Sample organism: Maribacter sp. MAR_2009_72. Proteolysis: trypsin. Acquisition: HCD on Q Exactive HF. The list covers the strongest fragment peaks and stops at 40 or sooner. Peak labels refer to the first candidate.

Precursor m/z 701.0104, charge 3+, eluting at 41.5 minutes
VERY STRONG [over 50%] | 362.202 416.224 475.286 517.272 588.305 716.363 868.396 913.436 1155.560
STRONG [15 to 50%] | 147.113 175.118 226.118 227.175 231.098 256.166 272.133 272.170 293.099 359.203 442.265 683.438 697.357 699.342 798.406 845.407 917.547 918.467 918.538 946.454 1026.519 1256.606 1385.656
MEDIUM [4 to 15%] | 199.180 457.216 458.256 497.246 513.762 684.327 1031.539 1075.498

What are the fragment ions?
m/z 175.118: y1
m/z 272.170: y2
m/z 359.203: y3
m/z 416.224: y4
m/z 517.272: y5
m/z 588.305: y6
m/z 716.363: y7
m/z 845.407: y8
m/z 946.454: y9
m/z 1075.498: y10
m/z 272.133: b2
m/z 497.246: b4
m/z 697.357: b6
m/z 798.406: b7
m/z 913.436: b8
m/z 457.216: b8^2+
m/z 1026.519: b9
m/z 513.762: b9^2+
m/z 1155.560: b10
m/z 1256.606: b11
m/z 1385.656: b12
m/z 699.342: y7-NH3
m/z 684.327: b12-H2O^2+
m/z 226.118: int(PQ)
m/z 231.098: int(Q(+0.98)T)

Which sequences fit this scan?
DRPQSITDLQ(+0.98)TEQATGSPR (0.99)

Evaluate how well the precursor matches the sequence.
The deviation from the calculated m/z of 701.0101 is +0.5 ppm.

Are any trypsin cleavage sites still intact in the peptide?
Zero missed sites.

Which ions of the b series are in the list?
b2, b4, b6, b7, b8, b9, b10, b11 and b12.

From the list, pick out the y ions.
y1, y2, y3, y4, y5, y6, y7, y8, y9 and y10.